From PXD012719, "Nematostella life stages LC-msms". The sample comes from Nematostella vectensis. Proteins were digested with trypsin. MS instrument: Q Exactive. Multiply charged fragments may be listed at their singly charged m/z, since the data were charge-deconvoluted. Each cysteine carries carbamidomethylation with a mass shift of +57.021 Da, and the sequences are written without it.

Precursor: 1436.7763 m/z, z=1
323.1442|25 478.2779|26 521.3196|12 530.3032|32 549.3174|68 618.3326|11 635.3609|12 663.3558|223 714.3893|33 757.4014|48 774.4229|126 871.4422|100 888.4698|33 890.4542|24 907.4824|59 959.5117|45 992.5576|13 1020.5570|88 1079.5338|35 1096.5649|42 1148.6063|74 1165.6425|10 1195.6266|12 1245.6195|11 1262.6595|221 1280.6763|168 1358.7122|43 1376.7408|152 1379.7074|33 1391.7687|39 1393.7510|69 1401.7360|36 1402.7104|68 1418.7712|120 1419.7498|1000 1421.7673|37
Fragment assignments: y4 = 530.3032, y6 = 774.4229, y7 = 888.4698, y8 = 959.5117, y9 = 1096.5649, y10 = 1195.6266, b4 = 478.2779, b5 = 549.3174, b6 = 663.3558, b8 = 907.4824, b9 = 1020.5570, b10 = 1148.6063, b11 = 1262.6595, y6-NH3 = 757.4014, y7-NH3 = 871.4422, y9-NH3 = 1079.5338, b8-NH3 = 890.4542, b11-NH3 = 1245.6195, a5 = 521.3196, a6 = 635.3609, p-H2O = 1418.7712, p-NH3 = 1419.7498, HAN internal = 323.1442
Suggested sequence: IQVHANPFLQNR
P(correct): 99%
Alternative assignments: -
PTMs: none | Mass error: +0.4 ppm | Backbone bonds with an ion: 9 of 11 | Protein match: Vitellogenin (NEMVEDRAFT_v1g205229, A7S177) | Taxon: Nematostella vectensis | Observed mass: 1435.769 Da | Residues whose order the peaks leave open: I1-Q2, P7-F8